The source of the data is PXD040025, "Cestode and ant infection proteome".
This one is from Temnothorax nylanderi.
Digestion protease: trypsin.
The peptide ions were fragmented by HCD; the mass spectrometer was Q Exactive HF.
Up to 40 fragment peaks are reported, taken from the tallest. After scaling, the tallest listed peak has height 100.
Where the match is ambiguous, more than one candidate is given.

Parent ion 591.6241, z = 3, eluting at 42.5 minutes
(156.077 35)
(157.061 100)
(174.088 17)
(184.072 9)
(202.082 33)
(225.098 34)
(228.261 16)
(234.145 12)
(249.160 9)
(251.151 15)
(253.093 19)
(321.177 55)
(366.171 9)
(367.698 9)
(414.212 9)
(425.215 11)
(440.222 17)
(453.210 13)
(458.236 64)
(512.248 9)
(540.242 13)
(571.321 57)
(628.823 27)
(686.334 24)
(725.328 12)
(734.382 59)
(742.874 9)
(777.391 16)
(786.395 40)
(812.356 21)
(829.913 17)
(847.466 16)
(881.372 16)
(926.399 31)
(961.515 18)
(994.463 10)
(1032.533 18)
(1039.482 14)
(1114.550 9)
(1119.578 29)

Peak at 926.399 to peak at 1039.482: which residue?
gap=113.083; residue=leucine or isoleucine (L/I); residue mass=113.084

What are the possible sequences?
(cam)-GSSLDHSANLYLHSSK
Conf.: 0.85

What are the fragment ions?
ion	m/z
y2	234.145
y3	321.177
y4	458.236
y5	571.321
y6	734.382
y6 2+	367.698
y7	847.466
y8	961.515
y10	1119.578
y11 2+	628.823
y12 2+	686.334
y13 2+	742.874
y14 2+	786.395
y15 2+	829.913
b2	202.082
b8	812.356
b9	926.399
b10	1039.482
y4-H2O	440.222
y14-H2O 2+	777.391
b2-H2O	184.072
a2	174.088
internal HS	225.098
internal LH	251.151
internal DH	253.093
internal YLH	414.212
internal LHSS	425.215
internal SLDH	453.210

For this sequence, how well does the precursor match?
Taking 591.6236 as the calculated m/z, the error equals +0.9 ppm.

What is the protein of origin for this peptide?
Apolipophorins (LOC112453878, A0A6J1PMU0, Temnothorax curvispinosus), residues 2116 to 2131; the same sequence is also encoded elsewhere (other genes: 1).

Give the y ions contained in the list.
y2, y3, y4, y5, y6, y7, y8, y10, y11, y12, y13, y14 and y15.

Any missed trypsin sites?
None.